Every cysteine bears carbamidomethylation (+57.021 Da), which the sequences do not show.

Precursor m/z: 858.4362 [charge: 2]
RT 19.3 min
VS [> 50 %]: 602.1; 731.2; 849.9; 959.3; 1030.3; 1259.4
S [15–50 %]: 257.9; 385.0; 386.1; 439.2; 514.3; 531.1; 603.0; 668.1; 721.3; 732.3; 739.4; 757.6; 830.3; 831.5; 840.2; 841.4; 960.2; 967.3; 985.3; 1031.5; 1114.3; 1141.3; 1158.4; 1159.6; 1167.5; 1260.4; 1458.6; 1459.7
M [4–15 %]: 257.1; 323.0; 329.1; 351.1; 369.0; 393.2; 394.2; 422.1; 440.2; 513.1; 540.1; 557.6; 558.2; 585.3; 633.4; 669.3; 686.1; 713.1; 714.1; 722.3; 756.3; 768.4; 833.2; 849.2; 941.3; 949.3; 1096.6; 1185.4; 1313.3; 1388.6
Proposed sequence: EKAQTQAEVEAQQQK - 0.99
PTMs: none | Elemental formula: C70H118N22O28 | Monoisotopic mass: 1714.8486 Da | Mass error: +5.4 ppm | Matched intensity: 66% | Bonds covered: 11 of 14 | Taxon: Escherichia coli | Residues whose order the peaks leave open: E1-K2, Q13-K15
Fragment matches:
531.1 → y4
602.1 → y5
731.2 → y6
830.3 → y7
959.3 → y8
1030.3 → y9
1158.4 → y10
1259.4 → y11
1458.6 → y13
257.9 → b2
329.1 → b3
558.2 → b5
686.1 → b6
985.3 → b9
1114.3 → b10
557.6 → b10++
1185.4 → b11
1313.3 → b12
385.0 → y3-H2O
386.1 → y3-NH3
513.1 → y4-H2O
714.1 → y6-NH3
941.3 → y8-H2O
1141.3 → y10-NH3
540.1 → b5-H2O
668.1 → b6-H2O
967.3 → b9-H2O
849.2 → p-H2O++
603.0 → y5 iso1
732.3 → y6 iso1
960.2 → y8 iso1
1031.5 → y9 iso1
1260.4 → y11 iso1
1459.7 → y13 iso1

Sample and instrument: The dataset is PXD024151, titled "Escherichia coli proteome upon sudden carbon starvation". Sample species: Escherichia coli. The sample: material: cells. Proteins were subjected to digestion with trypsin. Instrument used: LTQ Orbitrap Elite. Fragmentation used: CID. Expect fragment mass errors of up to 0.5 m/z.